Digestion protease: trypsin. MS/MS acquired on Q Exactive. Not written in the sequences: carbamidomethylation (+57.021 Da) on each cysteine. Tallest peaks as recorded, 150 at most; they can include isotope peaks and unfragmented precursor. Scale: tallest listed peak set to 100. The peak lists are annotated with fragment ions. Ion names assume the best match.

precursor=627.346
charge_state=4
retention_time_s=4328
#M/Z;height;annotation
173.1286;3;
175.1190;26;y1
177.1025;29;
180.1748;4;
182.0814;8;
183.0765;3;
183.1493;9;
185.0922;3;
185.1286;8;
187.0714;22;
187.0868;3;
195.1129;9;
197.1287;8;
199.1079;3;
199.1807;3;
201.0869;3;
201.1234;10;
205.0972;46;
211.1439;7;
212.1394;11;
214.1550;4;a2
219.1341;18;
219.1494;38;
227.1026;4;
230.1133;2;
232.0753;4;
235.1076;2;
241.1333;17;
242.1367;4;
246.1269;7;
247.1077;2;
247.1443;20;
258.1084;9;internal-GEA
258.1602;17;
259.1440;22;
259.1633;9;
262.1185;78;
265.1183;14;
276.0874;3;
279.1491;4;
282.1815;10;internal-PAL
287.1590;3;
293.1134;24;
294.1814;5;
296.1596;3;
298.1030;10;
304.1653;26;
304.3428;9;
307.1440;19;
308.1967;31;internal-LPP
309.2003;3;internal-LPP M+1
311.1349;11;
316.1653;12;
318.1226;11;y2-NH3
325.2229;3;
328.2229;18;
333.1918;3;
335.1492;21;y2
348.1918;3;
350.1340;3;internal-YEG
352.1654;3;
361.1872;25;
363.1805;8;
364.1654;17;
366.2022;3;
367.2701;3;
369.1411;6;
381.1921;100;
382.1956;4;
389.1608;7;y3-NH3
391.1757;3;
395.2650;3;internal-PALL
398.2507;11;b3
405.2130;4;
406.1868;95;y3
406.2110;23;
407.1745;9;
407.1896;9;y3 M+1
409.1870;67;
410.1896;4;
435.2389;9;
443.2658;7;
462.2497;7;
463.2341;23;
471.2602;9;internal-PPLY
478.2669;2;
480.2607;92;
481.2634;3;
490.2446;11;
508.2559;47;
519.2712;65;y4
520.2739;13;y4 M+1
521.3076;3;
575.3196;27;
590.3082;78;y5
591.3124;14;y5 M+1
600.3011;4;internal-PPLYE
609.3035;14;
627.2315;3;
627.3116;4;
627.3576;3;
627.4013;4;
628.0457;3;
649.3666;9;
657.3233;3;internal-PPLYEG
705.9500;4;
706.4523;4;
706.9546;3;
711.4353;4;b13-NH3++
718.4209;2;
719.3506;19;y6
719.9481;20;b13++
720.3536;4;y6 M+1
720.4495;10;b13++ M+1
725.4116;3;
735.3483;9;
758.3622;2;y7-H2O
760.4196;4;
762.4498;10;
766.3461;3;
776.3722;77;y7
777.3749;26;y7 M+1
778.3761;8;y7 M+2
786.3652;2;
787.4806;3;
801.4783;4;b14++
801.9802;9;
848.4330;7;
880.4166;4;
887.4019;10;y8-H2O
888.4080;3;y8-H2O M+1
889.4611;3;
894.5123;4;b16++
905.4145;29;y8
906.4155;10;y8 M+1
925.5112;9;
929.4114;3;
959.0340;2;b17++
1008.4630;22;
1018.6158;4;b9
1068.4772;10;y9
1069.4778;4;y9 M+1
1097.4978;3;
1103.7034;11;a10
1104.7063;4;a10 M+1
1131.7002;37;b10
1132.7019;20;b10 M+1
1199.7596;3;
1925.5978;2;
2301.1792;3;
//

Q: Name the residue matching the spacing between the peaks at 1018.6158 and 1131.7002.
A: The two peaks differ by 113.0844; this matches leucine or isoleucine (L/I), residue mass 113.0841.

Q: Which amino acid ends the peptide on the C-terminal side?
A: R = arginine.

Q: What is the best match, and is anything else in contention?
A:
1. QIRPNKPALLPPLYEGEALACR - 99%

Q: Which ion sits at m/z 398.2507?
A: The signal at m/z 398.2507 corresponds to b3, namely the first 3 residues (QIR), charge 1+.

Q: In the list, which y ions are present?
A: y1, y2, y3, y4, y5, y6, y7, y8 and y9.